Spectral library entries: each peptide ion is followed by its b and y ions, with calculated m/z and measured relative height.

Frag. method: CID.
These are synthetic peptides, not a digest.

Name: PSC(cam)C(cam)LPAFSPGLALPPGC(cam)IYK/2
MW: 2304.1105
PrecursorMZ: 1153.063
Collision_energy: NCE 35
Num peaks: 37
345.123 1 b3
423.260 1 y3
505.153 3 b4
566.315 2 y10 2+
618.237 13 b5
640.312 4 y5
643.352 1 y12 2+
715.290 1 b6
737.365 7 y6
760.403 1 y14 2+
786.327 6 b7
834.418 100 y7
844.447 2 y16 2+
933.396 18 b8
947.502 13 y8
981.005 5 y18 2+
1018.539 17 y9
1020.428 20 b9
1104.536 5 y20 2+
1117.480 9 b10
1131.623 9 y10
1174.502 3 b11
1188.645 2 y11
1285.697 47 y12
1287.586 7 b12
1358.623 9 b13
1372.729 34 y13
1471.707 66 b14
1519.798 11 y14
1568.760 3 b15
1590.835 4 y15
1687.888 59 y16
1722.834 1 b17
1800.972 3 y17
1882.865 2 b18
1961.002 3 y18
1995.949 2 b19

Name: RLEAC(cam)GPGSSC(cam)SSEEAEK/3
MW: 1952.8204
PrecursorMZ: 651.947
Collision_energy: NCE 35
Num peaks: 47
270.192 4 b2
276.155 12 y2
303.142 1 y5 2+
315.655 2 b5 2+
344.166 5 b6 2+
346.659 1 y6 2+
347.193 25 y3
390.175 3 y7 2+
392.692 8 b7 2+
399.235 16 b3
421.203 36 b8 2+
464.719 56 b9 2+
470.190 57 y8 2+
470.272 57 b4
476.235 33 y4
508.235 25 b10 2+
513.706 42 y9 2+
557.222 20 y10 2+
588.250 68 b11 2+
605.278 23 y5
630.303 44 b5
631.766 50 b12 2+
634.259 74 y12 2+
662.770 34 y13 2+
675.282 13 b13 2+
687.324 64 b6
692.310 47 y6
739.804 37 b14 2+
742.785 21 y14 2+
778.304 16 y15 2+
779.342 100 y7
804.325 37 b15 2+
839.843 44 b16 2+
841.398 38 b8
842.825 17 y16 2+
899.367 1 y17 2+
904.365 92 b17 2+
928.431 27 b9
939.372 87 y8
1015.463 14 b10
1026.404 48 y9
1113.436 9 y10
1170.458 4 y11
1175.493 2 b11
1262.525 1 b12
1267.511 2 y12
1324.532 3 y13

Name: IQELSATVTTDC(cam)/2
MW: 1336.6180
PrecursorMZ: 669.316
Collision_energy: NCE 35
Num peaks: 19
242.150 2 b2
294.075 12 y2
371.193 5 b3
395.123 9 y3
484.277 11 b4
496.171 100 y4
571.309 6 b5
595.239 27 y5
642.346 31 b6
696.287 39 y6
743.393 19 b7
767.324 12 y7
842.462 95 b8
854.356 20 y8
943.509 8 b9
967.440 4 y9
1044.557 3 b10
1096.483 1 y10
1159.584 6 b11

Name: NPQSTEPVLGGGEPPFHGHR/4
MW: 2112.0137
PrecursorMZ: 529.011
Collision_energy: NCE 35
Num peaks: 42
169.424 1 y4 3+
175.119 1 y1
185.103 1 y3 2+
212.103 1 b2
218.447 1 y5 3+
283.149 1 y7 3+
312.178 1 y2
326.163 1 y8 3+
327.167 1 y5 2+
340.162 1 b3
345.170 1 y9 3+
364.177 1 y10 3+
369.199 1 y3
383.185 5 y11 3+
420.879 100 y12 3+
424.220 7 y7 2+
427.194 16 b4
453.902 2 y13 3+
486.253 11 y14 3+
488.741 2 y8 2+
517.252 14 y9 2+
545.763 25 y10 2+
562.950 1 y16 3+
574.273 68 y11 2+
591.960 1 y17 3+
630.815 32 y12 2+
634.647 1 y18 3+
653.327 1 y5
657.284 13 b6
680.349 3 y13 2+
728.876 1 y14 2+
754.337 3 b7
793.397 1 y15 2+
847.432 1 y7
853.405 33 b8
887.437 1 y17 2+
901.429 1 b18 2+
951.466 1 y18 2+
966.489 1 b9
999.993 1 y19 2+
1023.511 1 b10
1090.518 1 y10

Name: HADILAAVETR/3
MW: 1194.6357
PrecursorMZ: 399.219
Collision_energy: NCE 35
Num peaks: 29
138.587 1 y2 2+
175.119 4 y1
203.108 1 y3 2+
209.103 1 b2
219.111 1 b4 2+
252.642 26 y4 2+
276.167 36 y2
288.161 37 y5 2+
311.171 31 b6 2+
323.680 45 y6 2+
324.130 45 b3
346.690 100 b7 2+
380.222 2 y7 2+
396.224 1 b8 2+
405.209 48 y3
436.764 1 y8 2+
437.214 16 b4
460.745 14 b9 2+
494.277 1 y9 2+
504.278 60 y4
511.269 8 b10 2+
550.298 39 b5
575.315 29 y5
621.336 46 b6
646.352 14 y6
692.373 54 b7
759.436 1 y7
791.441 1 b8
920.484 1 b9

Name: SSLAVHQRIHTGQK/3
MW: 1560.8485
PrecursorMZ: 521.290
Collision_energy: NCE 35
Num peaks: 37
147.113 1 y1
175.071 4 b2
217.124 1 y4 2+
275.171 1 y2
285.653 1 y5 2+
288.155 7 b3
298.164 1 b6 2+
332.193 2 y3
342.195 1 y6 2+
359.193 9 b4
420.246 8 y7 2+
433.241 6 y4
440.243 9 b8 2+
458.261 5 b5
484.275 19 y8 2+
496.785 8 b9 2+
552.805 70 y9 2+
565.315 8 b10 2+
570.299 4 y5
595.320 7 b6
602.339 52 y10 2+
615.839 2 b11 2+
637.857 100 y11 2+
644.349 4 b12 2+
683.383 2 y6
694.399 74 y12 2+
708.379 38 b13 2+
723.378 2 b7
737.916 9 y13 2+
839.485 1 y7
879.480 1 b8
967.543 1 y8
992.564 1 b9
1104.602 1 y9
1129.623 1 b10
1230.670 1 b11
1287.692 1 b12